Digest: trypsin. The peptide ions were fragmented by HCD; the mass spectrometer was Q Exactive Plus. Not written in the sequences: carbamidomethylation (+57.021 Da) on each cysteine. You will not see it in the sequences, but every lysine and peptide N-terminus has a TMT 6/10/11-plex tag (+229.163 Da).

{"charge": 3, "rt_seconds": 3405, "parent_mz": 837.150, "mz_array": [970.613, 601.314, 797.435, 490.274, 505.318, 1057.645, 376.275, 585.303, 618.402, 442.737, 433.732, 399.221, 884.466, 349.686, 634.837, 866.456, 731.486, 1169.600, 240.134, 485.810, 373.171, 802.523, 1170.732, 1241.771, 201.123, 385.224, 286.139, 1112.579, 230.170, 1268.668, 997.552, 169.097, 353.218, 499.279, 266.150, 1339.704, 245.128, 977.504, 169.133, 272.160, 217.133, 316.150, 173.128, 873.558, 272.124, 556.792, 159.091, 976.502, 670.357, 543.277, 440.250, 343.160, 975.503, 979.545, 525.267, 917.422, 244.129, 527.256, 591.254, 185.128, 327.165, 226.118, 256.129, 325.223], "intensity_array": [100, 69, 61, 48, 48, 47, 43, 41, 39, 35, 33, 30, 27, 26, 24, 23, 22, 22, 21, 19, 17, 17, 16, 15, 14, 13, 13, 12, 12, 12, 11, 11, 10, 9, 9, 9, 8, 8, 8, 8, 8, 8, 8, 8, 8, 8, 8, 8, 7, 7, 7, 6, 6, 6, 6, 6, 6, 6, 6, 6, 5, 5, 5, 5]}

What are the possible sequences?
EAGNPVSIDGVALSPAALLEK
Confidence: near certain, 99%

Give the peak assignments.
970.61	y7
601.31	b4
797.44	b6
505.32	y2
1057.65	y8
376.28	y1
618.40	y3
884.47	b7
866.46	b7-18
731.49	y4
1169.60	b10
240.13	internal PAA
485.81	y7^2
373.17	internal SIDG
802.52	y5
1170.73	y9
1241.77	y10
201.12	internal SI
286.14	internal IDG
1112.58	b9
230.17	tag ion
1268.67	b11
997.55	b8
169.10	internal PA
353.22	internal PAAL
1339.70	b12
272.16	internal ALS
316.15	internal SID
173.13	internal SI-28
873.56	y6
272.12	internal DGV
343.16	internal DGVA
979.55	b8-18
185.13	internal AL
327.17	internal SPAA
256.13	internal SPA

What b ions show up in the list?
b4, b6, b7, b8, b9, b10, b11 and b12.

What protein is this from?
Argininosuccinate synthase (argG, A0A6P1ZFM9), residues 225 to 245.

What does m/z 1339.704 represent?
m/z: 1339.704 | Ion: b12 | Description: the first 12 residues (EAGNPVSIDGVA), charge 1+